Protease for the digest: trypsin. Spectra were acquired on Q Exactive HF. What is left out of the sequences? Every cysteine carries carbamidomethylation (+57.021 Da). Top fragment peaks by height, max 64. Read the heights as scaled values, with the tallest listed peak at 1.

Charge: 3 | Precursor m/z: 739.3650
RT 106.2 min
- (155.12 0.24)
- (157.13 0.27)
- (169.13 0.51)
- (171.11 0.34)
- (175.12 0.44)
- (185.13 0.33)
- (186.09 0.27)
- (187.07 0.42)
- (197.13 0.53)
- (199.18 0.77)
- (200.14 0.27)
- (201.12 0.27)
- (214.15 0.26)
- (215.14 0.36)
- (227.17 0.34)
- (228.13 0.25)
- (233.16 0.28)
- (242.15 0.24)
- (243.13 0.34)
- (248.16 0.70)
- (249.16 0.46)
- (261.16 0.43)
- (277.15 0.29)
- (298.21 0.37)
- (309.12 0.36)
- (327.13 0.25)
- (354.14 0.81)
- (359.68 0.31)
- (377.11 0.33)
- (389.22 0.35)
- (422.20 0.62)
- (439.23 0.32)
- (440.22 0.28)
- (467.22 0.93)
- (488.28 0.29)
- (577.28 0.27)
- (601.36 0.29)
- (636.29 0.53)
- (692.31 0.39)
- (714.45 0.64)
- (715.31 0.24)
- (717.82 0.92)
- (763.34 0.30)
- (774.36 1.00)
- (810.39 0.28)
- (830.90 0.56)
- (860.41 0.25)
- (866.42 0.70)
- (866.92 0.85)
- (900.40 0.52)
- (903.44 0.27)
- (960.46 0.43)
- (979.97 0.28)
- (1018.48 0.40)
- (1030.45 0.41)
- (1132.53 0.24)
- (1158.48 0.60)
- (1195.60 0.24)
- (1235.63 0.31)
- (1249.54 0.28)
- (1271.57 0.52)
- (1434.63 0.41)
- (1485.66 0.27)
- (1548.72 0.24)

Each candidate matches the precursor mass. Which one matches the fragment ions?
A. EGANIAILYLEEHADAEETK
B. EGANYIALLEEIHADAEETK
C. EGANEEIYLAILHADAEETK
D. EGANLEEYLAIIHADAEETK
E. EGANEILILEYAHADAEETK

The peptide is EGANIAILYLEEHADAEETK (A). b and y ions matched to peaks: 14 for A, 8 for B, 6 for C, 7 for D and 6 for E.

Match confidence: 0.99
Ion assignments:
y(2)+ 248.16
y(5)+ 577.28
y(6)+ 692.31
y(7)+ 763.34
y(8)+ 900.40
y(10)+ 1158.48
y(11)+ 1271.57
y(11)++ 636.29
y(12)+ 1434.63
y(12)++ 717.82
y(13)++ 774.36
y(14)++ 830.90
y(15)++ 866.42
b(2)+ 187.07
b(4)-H2O+ 354.14
b(5)-H2O+ 467.22
int(IAI) 298.21
y(15)++ M+1 866.92